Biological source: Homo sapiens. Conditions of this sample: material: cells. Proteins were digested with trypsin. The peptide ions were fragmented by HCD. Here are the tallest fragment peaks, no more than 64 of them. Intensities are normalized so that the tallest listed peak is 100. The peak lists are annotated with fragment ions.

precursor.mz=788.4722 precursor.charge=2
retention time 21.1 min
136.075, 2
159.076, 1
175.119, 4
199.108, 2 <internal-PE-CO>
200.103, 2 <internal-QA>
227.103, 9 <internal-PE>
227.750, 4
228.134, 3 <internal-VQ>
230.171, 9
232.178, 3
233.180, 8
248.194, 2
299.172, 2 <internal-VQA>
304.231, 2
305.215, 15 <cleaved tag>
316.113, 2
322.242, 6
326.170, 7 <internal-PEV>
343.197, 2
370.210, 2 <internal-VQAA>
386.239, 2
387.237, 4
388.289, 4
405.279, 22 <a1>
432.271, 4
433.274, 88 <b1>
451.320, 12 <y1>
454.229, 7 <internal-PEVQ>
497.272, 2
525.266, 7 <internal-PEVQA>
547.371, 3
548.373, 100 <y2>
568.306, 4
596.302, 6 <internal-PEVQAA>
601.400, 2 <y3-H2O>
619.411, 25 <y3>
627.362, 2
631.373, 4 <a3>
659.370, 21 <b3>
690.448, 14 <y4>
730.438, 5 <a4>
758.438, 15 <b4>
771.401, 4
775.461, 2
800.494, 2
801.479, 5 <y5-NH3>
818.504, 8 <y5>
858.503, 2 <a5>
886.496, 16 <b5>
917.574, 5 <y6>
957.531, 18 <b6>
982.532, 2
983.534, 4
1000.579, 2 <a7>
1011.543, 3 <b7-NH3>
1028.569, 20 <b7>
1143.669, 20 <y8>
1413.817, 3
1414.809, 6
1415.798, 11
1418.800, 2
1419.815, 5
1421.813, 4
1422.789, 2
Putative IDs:
* (+304.21)-QPEVQAAPK(+304.21) [confident, 99%]
PTMs: a TMTpro tag on the N-terminus and a TMTpro tag on K9
Elemental formula: C58[13C]14H120N14[15N]4O20
Calculated monoisotopic mass: 1574.9277 Da
Cleavages seen: 7 of 8
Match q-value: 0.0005
Taxon: Homo sapiens
Residues the ladder does not order: P2-E3